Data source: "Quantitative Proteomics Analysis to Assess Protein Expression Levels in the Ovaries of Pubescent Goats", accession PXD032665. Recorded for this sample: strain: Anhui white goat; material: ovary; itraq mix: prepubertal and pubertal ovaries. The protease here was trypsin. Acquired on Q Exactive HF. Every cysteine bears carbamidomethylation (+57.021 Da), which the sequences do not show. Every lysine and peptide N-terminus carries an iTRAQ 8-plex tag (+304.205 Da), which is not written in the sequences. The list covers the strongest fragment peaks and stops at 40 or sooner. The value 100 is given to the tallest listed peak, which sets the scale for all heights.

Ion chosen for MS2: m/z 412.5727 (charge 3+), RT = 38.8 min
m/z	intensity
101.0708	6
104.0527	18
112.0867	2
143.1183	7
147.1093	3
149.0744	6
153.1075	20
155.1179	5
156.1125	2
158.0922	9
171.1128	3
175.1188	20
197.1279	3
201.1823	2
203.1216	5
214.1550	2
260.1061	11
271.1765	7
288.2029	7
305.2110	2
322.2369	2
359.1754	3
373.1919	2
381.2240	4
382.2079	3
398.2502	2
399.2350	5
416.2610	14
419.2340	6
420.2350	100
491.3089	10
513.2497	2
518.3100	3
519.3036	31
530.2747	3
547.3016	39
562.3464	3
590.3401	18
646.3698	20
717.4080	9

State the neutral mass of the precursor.
1234.696 Da [(m/z − 1.00728) × 3].

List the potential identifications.
DVAVMQLR
Confidence: high

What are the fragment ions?
101.0708,imm Q
104.0527,imm M
112.0867,imm R-NH3
143.1183,int(VA-CO)
158.0922,y(1)-NH3
171.1128,int(VA)
175.1188,y(1)
260.1061,int(MQ)
271.1765,y(2)-NH3
288.2029,y(2)
305.2110,whole tag
359.1754,int(VMQ)
373.1919,int(MQL)
398.2502,y(3)-H2O
399.2350,y(3)-NH3
416.2610,y(3)
420.2350,b(1)
491.3089,a(2)
519.3036,b(2)
530.2747,y(4)-NH3
547.3016,y(4)
562.3464,a(3)
590.3401,b(3)
646.3698,y(5)
717.4080,y(6)

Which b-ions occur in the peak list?
b1, b2 and b3.

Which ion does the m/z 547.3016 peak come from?
Assignment for m/z 547.3016: y(4), i.e. the last 4 residues (MQLR), charge 1+.